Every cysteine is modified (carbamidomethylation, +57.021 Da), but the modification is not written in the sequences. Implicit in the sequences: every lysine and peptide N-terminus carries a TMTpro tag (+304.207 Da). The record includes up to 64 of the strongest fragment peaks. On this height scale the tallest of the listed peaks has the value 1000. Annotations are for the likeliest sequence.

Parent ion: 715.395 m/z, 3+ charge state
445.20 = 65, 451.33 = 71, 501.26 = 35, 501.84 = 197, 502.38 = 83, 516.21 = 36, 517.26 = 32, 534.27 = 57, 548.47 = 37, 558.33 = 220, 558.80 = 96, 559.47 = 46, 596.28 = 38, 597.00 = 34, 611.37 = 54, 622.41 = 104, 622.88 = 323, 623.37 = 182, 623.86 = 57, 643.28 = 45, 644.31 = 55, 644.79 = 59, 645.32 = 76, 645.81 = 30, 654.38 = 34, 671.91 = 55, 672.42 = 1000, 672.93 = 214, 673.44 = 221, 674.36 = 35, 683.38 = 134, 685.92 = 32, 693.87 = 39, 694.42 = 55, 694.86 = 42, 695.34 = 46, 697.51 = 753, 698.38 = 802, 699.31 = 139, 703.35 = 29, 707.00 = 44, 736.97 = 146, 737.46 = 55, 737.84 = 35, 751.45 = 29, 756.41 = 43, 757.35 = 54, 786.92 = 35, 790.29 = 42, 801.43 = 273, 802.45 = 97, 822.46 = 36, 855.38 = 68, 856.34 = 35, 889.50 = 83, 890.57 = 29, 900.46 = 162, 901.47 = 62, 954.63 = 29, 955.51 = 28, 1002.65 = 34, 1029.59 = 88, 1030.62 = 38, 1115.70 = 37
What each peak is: 672.42 -> y_6 | 801.43 -> y_7 +E | 900.46 -> y_8 +V | 1029.59 -> y_9 +E | 889.50 -> b_6 | 1002.65 -> b_7 +L | 501.84 -> b_7²⁺ | 1115.70 -> b_8 +L | 558.80 -> b_8²⁺ | 622.88 -> b_9²⁺ +E | 736.97 -> b_11²⁺ +VE | 654.38 -> y_6-H2O | 802.45 -> y_7 M+1 | 901.47 -> y_8 M+1 | 1030.62 -> y_9 M+1
ID: EGEAVVLLEVEPDLTAR
Confidence: high
Lower-ranked matches: n/a
Explained intensity: 37%
Bonds covered: 6 of 16
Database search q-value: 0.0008
Protein: Syndecan (SDC1, A0A5F7ZE20)
Protein positions: 296-312
Measured neutral mass: 2143.163 Da
Order taken from the database: E1-V6, P12-R17

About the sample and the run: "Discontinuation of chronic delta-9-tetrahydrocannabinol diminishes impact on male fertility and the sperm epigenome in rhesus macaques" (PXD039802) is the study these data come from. The specimen is from Macaca mulatta. The proteins underwent trypsin digestion. Tandem mass spectra were obtained on Orbitrap Fusion. Fragment masses are of low resolution, good to about 0.5 m/z.